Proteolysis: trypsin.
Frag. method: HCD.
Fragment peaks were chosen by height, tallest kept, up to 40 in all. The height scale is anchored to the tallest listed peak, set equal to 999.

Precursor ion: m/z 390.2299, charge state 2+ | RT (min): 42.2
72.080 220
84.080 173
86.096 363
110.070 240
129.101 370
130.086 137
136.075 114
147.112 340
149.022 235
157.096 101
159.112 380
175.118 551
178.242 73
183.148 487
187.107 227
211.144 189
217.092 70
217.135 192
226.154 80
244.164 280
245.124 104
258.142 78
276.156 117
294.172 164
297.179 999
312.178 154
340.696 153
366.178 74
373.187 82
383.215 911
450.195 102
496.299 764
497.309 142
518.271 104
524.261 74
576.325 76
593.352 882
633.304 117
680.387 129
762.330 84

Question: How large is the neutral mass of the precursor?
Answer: 778.445 Da; that is (m/z − 1.00728) times 2.

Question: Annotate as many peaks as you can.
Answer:
175.118,y1
312.178,y2
383.215,y3
496.299,y4
593.352,y5
297.179,y5²⁺
680.387,y6
340.696,y6²⁺
187.107,b2
576.325,y5-NH3
294.172,b6-H2O²⁺
159.112,a2
183.148,internal PL-CO
211.144,internal PL
72.080,imm. V
86.096,imm. L/I
110.070,imm. H

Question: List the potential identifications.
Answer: VSPLAHR, very high